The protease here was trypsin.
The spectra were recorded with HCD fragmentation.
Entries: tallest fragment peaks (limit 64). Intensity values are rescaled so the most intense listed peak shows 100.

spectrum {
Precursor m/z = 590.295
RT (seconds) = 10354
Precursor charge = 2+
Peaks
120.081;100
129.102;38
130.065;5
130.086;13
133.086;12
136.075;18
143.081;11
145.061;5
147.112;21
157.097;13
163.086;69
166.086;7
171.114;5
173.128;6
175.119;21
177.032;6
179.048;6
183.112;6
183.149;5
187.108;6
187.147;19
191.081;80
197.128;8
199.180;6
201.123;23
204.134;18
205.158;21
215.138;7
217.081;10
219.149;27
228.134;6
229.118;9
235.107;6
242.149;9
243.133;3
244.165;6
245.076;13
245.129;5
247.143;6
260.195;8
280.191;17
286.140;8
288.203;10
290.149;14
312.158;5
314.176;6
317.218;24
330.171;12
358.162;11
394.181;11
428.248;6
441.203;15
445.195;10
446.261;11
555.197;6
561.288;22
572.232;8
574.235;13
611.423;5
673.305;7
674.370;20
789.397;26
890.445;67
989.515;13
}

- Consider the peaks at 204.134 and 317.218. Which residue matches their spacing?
  The two peaks differ by 113.084; this matches leucine or isoleucine (L/I), residue mass 113.084.

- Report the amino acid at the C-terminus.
  K = lysine.

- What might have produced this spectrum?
  [+43.0058]-FVTDIDELGK
Probability: 0.99

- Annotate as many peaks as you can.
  [(120.081, "imm(F)"), (191.081, "b1+"), (163.086, "a1+"), (890.445, "y8+"), (129.102, "y1-H2O+"), (789.397, "y7+"), (317.218, "y3+"), (201.123, "int VT"), (561.288, "y5+"), (147.112, "y1+"), (674.370, "y6+"), (204.134, "y2+"), (290.149, "b2+"), (989.515, "y9+"), (130.086, "y1-NH3+"), (245.076, "int DE"), (446.261, "y4+"), (358.162, "int IDE"), (217.081, "int TD"), (445.195, "int TDID"), (229.118, "int DI"), (215.138, "int EL-CO"), (173.128, "int VT-CO"), (428.248, "y4-H2O+"), (187.108, "y2-NH3+"), (183.112, "int VT-H2O"), (171.114, "int LG"), (243.133, "int EL")]

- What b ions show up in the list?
  b1 and b2.

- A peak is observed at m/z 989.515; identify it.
  The peak at m/z 989.515 is assigned to y9+, which represents the last 9 residues (VTDIDELGK), charge 1+.

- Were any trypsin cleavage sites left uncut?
  None were missed.

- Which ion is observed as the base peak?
  m/z 120.081 is identified as imm(F), representing the immonium ion of phenylalanine.